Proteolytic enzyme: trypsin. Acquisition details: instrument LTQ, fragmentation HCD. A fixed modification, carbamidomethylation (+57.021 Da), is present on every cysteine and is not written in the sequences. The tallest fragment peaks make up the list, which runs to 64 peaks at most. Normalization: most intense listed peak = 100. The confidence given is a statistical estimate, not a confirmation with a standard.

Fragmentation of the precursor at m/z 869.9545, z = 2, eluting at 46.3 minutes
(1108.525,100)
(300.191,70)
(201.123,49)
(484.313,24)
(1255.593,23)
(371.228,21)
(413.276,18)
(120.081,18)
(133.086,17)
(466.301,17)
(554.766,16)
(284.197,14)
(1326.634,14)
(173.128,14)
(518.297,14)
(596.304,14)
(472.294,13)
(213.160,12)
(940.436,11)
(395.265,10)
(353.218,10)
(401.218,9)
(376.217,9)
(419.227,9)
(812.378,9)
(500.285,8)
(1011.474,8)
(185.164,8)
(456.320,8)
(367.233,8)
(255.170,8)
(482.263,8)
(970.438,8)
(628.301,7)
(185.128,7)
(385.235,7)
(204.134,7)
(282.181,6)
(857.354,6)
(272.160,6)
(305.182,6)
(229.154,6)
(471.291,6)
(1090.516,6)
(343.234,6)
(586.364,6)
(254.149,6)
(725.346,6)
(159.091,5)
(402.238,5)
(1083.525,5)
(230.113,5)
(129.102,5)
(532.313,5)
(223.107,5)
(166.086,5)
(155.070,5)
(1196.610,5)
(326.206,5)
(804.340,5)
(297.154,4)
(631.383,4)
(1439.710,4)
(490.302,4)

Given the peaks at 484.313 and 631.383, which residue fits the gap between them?
Measured gap 147.070 versus residue mass 147.068: a match to phenylalanine (F).

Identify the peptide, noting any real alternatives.
SLVIAFPAGASEGYATGK
Confidence: high

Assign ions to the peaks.
imm(F) at 120.081, y1-H2O+ at 129.102, a2+ at 173.128, internal-IA at 185.128, internal-LV-CO at 185.164, b2+ at 201.123, y2+ at 204.134, internal-LV at 213.160, internal-ATG at 230.113, b3-H2O+ at 282.181, internal-VIA at 284.197, internal-PAGA at 297.154, b3+ at 300.191, y3+ at 305.182, y4+ at 376.217, b4-H2O+ at 395.265, b4+ at 413.276, a5+ at 456.320, b5-H2O+ at 466.301, b5+ at 484.313, y12++ at 554.766, y6+ at 596.304, y13++ at 628.301, b6+ at 631.383, y7+ at 725.346, y8+ at 812.378, y10+ at 940.436, y11+ at 1011.474, y12-H2O+ at 1090.516, y12+ at 1108.525, y13+ at 1255.593, y14+ at 1326.634, y15+ at 1439.710

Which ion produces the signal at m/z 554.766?
m/z 554.766 is identified as y12++, representing the last 12 residues (PAGASEGYATGK), charge 2+.

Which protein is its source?
Alpha-xylosidase 1 (XYL1, Q9S7Y7), residues 773 to 790; number of other genes with the same peptide: 1.

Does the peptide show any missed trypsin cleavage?
No, none.